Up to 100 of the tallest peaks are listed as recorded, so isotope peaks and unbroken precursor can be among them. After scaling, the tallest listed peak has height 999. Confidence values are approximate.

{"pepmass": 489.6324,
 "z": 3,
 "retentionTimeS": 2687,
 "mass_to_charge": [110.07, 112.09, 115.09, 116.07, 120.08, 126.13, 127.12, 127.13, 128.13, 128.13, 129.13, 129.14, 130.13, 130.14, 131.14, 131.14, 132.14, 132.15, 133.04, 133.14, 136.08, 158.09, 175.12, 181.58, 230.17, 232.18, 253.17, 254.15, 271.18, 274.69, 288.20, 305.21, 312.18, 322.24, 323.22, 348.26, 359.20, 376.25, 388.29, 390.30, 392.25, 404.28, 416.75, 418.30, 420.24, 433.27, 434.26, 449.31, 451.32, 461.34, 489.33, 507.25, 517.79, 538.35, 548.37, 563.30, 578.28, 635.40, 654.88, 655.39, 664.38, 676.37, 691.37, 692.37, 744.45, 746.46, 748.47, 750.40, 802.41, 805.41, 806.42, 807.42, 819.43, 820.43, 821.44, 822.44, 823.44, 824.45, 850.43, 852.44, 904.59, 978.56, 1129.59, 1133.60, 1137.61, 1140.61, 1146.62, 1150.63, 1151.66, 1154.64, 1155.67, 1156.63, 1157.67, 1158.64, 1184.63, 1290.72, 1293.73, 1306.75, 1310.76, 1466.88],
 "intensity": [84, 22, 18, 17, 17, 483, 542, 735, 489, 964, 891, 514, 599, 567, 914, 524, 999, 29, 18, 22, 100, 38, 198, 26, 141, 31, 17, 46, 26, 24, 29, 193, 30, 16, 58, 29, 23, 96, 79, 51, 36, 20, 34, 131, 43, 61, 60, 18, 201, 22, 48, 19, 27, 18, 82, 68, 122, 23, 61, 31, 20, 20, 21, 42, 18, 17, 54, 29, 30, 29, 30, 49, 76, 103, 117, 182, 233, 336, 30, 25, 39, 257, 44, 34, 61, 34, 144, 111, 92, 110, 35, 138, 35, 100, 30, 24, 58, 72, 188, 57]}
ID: [TMTpro]-EELRSPK[TMTpro]
Confidence: 90%
Could also be: n/a
Elemental formula: C52[13C]14H113N13[15N]4O19
Precursor error: +0.3 ppm
Share of listed intensity explained: 65%
Backbone bonds with an ion: 5 of 6
Organism: Mus musculus
Observed mass: 1465.875 Da
Order not fixed by the main ion series: L3-R4
Annotation: y1 451.32; y2 548.37; y2++ 274.69; y3 635.40; y5 904.59; b1 434.26; b2 563.30; b4++ 416.75; prec 1466.88; R-NH3 immonium 112.09; whole tag 305.21; reporter ion 126.13; reporter ion 127.12; reporter ion 127.13; reporter ion 128.13; reporter ion 128.13; reporter ion 129.13; reporter ion 129.14; reporter ion 130.13; reporter ion 130.14; reporter ion 131.14; reporter ion 131.14; reporter ion 132.14; reporter ion 132.15; reporter ion 133.14

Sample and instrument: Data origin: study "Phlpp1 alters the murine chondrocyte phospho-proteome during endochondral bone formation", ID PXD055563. The sample originates from Mus musculus. Recorded for this sample: material: chondrocytes; extract: total protein (unenriched); fraction: 02. Protease for the digest: trypsin. The mass spectrometer was Orbitrap Fusion Lumos.